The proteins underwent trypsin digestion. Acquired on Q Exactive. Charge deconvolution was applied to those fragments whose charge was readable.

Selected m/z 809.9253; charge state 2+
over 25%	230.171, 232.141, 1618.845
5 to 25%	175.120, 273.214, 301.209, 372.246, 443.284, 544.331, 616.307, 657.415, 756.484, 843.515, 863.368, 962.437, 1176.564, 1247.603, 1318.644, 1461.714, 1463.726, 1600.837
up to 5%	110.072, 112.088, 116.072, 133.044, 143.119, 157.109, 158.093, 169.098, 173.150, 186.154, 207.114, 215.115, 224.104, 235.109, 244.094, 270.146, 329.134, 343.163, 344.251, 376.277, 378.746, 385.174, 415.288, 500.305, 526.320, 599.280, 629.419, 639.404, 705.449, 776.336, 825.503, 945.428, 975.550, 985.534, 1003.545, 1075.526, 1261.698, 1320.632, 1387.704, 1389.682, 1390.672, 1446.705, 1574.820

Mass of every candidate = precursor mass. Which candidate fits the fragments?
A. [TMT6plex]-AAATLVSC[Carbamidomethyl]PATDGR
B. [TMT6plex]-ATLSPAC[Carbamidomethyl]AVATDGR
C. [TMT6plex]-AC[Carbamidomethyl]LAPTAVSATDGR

A, that is, [TMT6plex]-AAATLVSC[Carbamidomethyl]PATDGR. Match counts for b and y ions: 19 for A, 5 for B and 5 for C.

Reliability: 99%
Peak labels:
ion	m/z
R-NH3 immonium	112.088
C(cam) immonium	133.044
y1-H2O	157.109
y1-NH3	158.093
internal PA	169.098
y1	175.120
y2-NH3	215.115
intact tag	230.171
y2	232.141
internal PAT	270.146
a1	273.214
b1	301.209
a2	344.251
b2	372.246
internal PATD	385.174
a3	415.288
b3	443.284
b4-H2O	526.320
b4	544.331
y6-NH3	599.280
y6	616.307
a5	629.419
b5-H2O	639.404
b5	657.415
b6	756.484
y7	776.336
b7-H2O	825.503
b7	843.515
y8	863.368
y9	962.437
a8	975.550
b8-H2O	985.534
b8	1003.545
y10	1075.526
y11	1176.564
y12	1247.603
y13	1318.644
b12	1387.704
precursor	1618.845